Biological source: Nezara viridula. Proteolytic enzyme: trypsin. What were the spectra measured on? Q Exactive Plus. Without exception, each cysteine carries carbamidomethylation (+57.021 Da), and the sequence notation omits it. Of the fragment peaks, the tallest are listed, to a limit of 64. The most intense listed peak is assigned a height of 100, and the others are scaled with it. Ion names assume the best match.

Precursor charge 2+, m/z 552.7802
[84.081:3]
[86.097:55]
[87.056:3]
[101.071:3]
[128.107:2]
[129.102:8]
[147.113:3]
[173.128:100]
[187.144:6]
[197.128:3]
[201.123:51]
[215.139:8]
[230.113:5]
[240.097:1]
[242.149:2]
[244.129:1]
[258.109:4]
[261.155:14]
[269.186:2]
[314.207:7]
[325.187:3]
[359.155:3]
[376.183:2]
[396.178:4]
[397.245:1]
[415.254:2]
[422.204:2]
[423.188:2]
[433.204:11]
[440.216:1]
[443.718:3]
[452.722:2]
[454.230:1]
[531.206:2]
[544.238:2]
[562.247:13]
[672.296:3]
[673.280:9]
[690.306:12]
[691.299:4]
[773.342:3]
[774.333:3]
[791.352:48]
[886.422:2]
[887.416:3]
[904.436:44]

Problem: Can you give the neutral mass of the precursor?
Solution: A neutral mass of 1103.546 Da follows from (m/z − 1.00728) × 2.

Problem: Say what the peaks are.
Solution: 84.081 imm K-NH3, 86.097 imm L/I, 87.056 imm N, 101.071 imm Q, 129.102 y1-H2O, 147.113 y1, 173.128 a2, 187.144 internal-IT-CO, 197.128 internal-IT-H2O, 201.123 b2, 215.139 internal-IT, 230.113 internal-TQ, 240.097 internal-QE-H2O, 244.129 y2-NH3, 258.109 internal-QE, 261.155 y2, 314.207 b3, 359.155 y3-NH3, 376.183 y3, 396.178 y7++, 397.245 b4-H2O, 415.254 b4, 433.204 y4, 443.718 y8-H2O++, 452.722 y8++, 544.238 y5-H2O, 562.247 y5, 672.296 y6-H2O, 673.280 y6-NH3, 690.306 y6, 773.342 y7-H2O, 774.333 y7-NH3, 791.352 y7, 886.422 y8-H2O, 887.416 y8-NH3, 904.436 y8

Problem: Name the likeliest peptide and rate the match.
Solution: SIITQEGDNK, 0.99